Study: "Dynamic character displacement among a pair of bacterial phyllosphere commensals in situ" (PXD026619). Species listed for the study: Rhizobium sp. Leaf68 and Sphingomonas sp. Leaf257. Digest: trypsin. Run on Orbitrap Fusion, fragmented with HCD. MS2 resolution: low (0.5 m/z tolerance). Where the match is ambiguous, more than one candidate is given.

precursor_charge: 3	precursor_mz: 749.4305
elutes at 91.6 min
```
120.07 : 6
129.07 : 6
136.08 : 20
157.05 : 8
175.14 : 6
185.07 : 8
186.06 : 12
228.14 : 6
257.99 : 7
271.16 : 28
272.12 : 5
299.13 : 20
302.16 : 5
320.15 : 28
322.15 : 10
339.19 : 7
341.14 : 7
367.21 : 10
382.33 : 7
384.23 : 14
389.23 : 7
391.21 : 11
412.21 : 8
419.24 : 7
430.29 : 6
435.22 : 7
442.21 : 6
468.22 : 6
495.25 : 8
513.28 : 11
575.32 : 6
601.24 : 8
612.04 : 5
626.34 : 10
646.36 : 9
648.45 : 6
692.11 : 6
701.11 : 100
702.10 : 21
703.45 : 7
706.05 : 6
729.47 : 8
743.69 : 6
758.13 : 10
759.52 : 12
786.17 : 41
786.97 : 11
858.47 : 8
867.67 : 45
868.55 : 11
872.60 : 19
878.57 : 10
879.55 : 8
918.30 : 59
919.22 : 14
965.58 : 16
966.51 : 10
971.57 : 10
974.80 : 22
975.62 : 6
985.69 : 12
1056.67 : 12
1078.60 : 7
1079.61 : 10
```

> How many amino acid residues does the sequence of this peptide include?
Peptide length = 21 residues.

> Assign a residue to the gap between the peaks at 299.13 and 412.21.
The gap is 113.08, which matches leucine or isoleucine (L/I), residue mass 113.08.

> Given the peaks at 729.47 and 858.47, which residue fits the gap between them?
Observed difference: 129.00. Matching residue: glutamate (E). Residue mass: 129.04.

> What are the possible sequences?
AGGLLTYGIPGFKLEKPVVMR (prob. 99%)

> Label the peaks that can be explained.
y12 2+ 701.11 | y16 2+ 918.30 | y15 2+ 867.67 | y14 2+ 786.17 | a4 271.16 | y17 2+ 974.80 | immonium Y 136.08 | b4 299.13 | y17-H2O 2+ 965.58 | a5 384.23 | b15 2+ 759.52 | b3 186.06 | b6 513.28 | y8 971.57 | y6 729.47 | y1-H2O 157.05 | y7 858.47 | b6-H2O 495.25 | b5 412.21 | y5 601.24 | immonium F 120.07 | b2 129.07 | y1 175.14